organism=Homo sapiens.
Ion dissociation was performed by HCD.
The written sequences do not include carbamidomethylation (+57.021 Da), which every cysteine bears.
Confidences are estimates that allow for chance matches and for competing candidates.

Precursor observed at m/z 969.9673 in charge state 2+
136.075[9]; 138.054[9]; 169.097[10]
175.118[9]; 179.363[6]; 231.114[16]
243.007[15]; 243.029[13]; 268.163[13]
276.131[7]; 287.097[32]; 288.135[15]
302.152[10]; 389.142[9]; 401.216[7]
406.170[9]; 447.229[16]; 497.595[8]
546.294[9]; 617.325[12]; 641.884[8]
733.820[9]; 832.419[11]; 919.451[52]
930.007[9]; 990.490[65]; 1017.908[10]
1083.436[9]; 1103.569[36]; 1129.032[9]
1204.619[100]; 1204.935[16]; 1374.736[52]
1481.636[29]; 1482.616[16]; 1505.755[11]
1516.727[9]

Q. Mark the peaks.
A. 175.118 y(1), 287.097 b(3), 302.152 internal MGI, 447.229 y(4), 546.294 y(5), 617.325 y(6), 832.419 y(8), 919.451 y(9), 990.490 y(10), 1103.569 y(11), 1204.619 y(12), 1374.736 y(14), 1505.755 y(15)

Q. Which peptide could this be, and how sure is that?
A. GNDFMGITLASSQAVSNAR
Reliability: 0.99

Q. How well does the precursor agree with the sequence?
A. The theoretical value, m/z 969.9705, yields a relative error of -3.3 ppm.

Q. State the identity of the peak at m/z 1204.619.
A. The ion observed at m/z 1204.619 is y(12). It represents the last 12 residues (TLASSQAVSNAR), charge 1+.

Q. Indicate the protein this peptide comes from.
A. Glyoxalase domain-containing protein 4 (GLOD4, Q9HC38), residues 98 to 116.

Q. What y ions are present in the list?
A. y1, y4, y5, y6, y8, y9, y10, y11, y12, y14 and y15.